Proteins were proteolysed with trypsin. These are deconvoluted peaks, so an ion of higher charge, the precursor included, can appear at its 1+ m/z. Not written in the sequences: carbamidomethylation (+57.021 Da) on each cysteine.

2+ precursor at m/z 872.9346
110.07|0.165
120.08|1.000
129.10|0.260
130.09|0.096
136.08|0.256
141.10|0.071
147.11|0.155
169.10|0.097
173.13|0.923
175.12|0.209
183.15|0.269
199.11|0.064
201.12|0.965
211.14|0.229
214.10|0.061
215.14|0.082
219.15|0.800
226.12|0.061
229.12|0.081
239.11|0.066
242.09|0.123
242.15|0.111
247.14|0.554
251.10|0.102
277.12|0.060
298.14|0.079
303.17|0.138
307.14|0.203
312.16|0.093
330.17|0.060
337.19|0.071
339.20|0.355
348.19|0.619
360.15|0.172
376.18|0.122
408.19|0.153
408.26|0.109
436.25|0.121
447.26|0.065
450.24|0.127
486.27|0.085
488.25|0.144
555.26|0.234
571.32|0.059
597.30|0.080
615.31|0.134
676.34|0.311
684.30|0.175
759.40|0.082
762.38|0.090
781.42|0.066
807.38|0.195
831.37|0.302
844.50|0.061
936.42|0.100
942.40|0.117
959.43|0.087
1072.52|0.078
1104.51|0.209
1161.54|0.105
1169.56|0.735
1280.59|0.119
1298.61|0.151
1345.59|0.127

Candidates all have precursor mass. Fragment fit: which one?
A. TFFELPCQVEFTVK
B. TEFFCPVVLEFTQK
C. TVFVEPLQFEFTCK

Selected: C, TVFVEPLQFEFTCK. Series b and y, matched ions: 1 for A, 1 for B and 13 for C.

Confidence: firm, 99%
Identified fragments: 120.08 [F immonium], 129.10 [y1-H2O], 130.09 [y1-NH3], 147.11 [y1], 173.13 [a2], 183.15 [internal PL-CO], 201.12 [b2], 211.14 [internal PL], 219.15 [internal VF-CO], 229.12 [internal VE], 242.15 [internal LQ], 247.14 [internal VF], 277.12 [internal FE], 307.14 [y2], 339.20 [internal PLQ], 348.19 [b3], 376.18 [internal FVE], 408.19 [y3], 447.26 [b4], 486.27 [internal PLQF], 555.26 [y4], 615.31 [internal PLQFE], 684.30 [y5], 762.38 [internal PLQFEF], 831.37 [y6], 942.40 [y7-NH3], 959.43 [y7], 1072.52 [y8], 1169.56 [y9], 1280.59 [y10-H2O], 1298.61 [y10]